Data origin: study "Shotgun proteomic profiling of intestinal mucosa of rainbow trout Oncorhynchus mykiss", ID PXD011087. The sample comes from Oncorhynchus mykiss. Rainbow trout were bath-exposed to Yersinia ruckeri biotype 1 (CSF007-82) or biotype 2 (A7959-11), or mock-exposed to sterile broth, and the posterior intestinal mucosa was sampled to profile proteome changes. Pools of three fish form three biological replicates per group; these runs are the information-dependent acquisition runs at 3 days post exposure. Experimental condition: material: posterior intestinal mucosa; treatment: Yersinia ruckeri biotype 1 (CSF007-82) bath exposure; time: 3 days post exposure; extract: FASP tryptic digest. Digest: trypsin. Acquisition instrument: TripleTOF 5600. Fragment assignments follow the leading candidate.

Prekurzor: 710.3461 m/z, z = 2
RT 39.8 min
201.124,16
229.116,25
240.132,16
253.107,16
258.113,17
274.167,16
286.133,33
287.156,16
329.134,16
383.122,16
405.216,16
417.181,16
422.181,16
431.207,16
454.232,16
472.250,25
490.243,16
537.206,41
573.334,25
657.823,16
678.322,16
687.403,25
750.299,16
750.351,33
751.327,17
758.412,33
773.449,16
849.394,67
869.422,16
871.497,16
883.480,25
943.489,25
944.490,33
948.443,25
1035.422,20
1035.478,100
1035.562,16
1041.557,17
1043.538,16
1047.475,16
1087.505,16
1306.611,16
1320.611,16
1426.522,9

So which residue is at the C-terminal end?
Arginine, i.e. R.

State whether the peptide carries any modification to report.
Yes, carbamidomethylation on C11.

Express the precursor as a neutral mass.
Neutral mass = 2 × (m/z − 1.00728) = 1418.678 Da.

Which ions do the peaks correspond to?
422.181 y3, 537.206 y4, 849.394 y7, 948.443 y8, 1035.478 y9, 1320.611 y12, 286.133 b3, 883.480 b9, 454.232 b5-H2O

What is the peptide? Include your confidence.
{"VGEVSVVNVDC(+57.02)SR": 0.99}

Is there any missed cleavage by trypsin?
None present.

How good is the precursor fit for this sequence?
A theoretical m/z of 710.3485 puts the error at -3.3 ppm.

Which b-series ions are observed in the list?
b3 and b9.

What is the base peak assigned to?
m/z 1035.478 represents y9, namely the last 9 residues (SVVNVDCSR), charge 1+.